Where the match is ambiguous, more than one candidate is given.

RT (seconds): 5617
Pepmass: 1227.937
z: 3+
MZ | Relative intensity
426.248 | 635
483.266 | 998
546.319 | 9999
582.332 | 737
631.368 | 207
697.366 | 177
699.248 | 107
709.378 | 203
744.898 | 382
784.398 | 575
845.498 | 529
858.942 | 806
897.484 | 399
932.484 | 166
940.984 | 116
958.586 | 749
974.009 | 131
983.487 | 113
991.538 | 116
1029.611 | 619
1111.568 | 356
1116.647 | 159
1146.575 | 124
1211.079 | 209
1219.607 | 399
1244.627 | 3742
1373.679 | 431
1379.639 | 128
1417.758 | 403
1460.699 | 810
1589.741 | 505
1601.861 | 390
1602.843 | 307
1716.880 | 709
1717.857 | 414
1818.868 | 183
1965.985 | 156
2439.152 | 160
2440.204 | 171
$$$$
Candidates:
* [Gln->pyro-Glu]-QRILHTLLASGEDALDFTQESEPSYISDVGPPGR (0.99)
PTMs: cyclisation to pyroglutamate on the N-terminus
Explained intensity: 57%
Backbone bonds with an ion: 20 of 33
Protein: Nuclear pore complex protein Nup93 (NUP93, Q8N1F7)
Measured neutral mass: 3680.789 Da
Annotation:
y_4	426.248
y_5	483.266
y_6	582.332
y_7	697.366
y_8	784.398
y_9	897.484
y_12	1244.627
y_13	1373.679
y_14	1460.699
y_15	1589.741
y_17	1818.868
b_5	631.368
b_7	845.498
b_8	958.586
b_9	1029.611
b_10	1116.647
b_13	1417.758
b_13(2+)	709.378
b_14(2+)	744.898
b_15	1601.861
b_16	1716.880
b_16(2+)	858.942
b_17(2+)	932.484
b_20(2+)	1111.568
b_22(2+)	1219.607
b_18-H2O(2+)	974.009
b_21-NH3(2+)	1146.575
b_22-NH3(2+)	1211.079

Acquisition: Taxonomy: Homo sapiens. Sample details: strain: U2OS; treatment: hydroxyurea; time: 2 h; extract: His10-SUMO-2 conjugate purification (denaturing). The proteins were cleaved with trypsin. Spectra were acquired by HCD fragmentation.